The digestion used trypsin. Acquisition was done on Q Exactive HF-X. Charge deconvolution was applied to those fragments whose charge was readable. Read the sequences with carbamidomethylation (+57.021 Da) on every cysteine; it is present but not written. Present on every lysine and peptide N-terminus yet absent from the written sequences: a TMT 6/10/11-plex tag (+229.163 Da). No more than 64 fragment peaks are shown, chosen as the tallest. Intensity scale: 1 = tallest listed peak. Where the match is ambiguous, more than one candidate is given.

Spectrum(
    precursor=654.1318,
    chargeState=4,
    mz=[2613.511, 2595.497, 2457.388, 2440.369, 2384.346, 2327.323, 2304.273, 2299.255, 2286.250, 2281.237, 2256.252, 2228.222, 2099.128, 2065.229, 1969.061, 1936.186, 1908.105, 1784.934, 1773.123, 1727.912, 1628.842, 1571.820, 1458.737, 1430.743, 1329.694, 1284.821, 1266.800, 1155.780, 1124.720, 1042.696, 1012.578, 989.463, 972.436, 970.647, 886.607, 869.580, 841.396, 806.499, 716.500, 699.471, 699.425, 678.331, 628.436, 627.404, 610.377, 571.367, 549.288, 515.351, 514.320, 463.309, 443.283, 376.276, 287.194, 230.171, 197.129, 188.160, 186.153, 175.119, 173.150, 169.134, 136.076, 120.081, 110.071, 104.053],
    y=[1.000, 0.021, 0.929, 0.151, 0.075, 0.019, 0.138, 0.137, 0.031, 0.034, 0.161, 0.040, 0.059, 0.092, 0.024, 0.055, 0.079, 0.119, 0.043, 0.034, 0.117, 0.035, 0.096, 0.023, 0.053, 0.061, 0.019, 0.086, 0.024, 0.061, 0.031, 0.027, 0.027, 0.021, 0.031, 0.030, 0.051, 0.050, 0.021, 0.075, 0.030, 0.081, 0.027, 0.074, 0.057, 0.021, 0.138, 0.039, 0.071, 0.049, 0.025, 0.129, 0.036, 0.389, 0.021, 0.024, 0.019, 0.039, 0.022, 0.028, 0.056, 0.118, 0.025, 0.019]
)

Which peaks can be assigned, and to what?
[(376.28, "y1 +K"), (716.50, "y4 +ALR"), (886.61, "y6 +GI"), (1042.70, "y8 +GV"), (1155.78, "y9 +L"), (1284.82, "y10 +E"), (1773.12, "y12 +MK"), (1936.19, "y13 +Y"), (2065.23, "y14 +E"), (2327.32, "y16 +FD"), (287.19, "b1 +G"), (549.29, "b3 +FD"), (678.33, "b4 +E"), (841.40, "b5 +Y"), (972.44, "b6 +M"), (1329.69, "b7 +K"), (1458.74, "b8 +E"), (1571.82, "b9 +L"), (1628.84, "b10 +G"), (1727.91, "b11 +V"), (1784.93, "b12 +G"), (1969.06, "b14 +IA"), (515.35, "y2-NH3"), (628.44, "y3-NH3"), (699.47, "y4-NH3"), (869.58, "y6-NH3"), (1430.74, "a8"), (2613.51, "precursor"), (104.05, "imm. M"), (120.08, "imm. F"), (136.08, "imm. Y"), (230.17, "tag ion")]

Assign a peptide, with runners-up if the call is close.
GFDEYMKELGVGIALRK
Match probability: 0.99

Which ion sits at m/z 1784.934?
What appears at m/z 1784.934 is b12, namely the first 12 residues (GFDEYMKELGVG), charge 1+.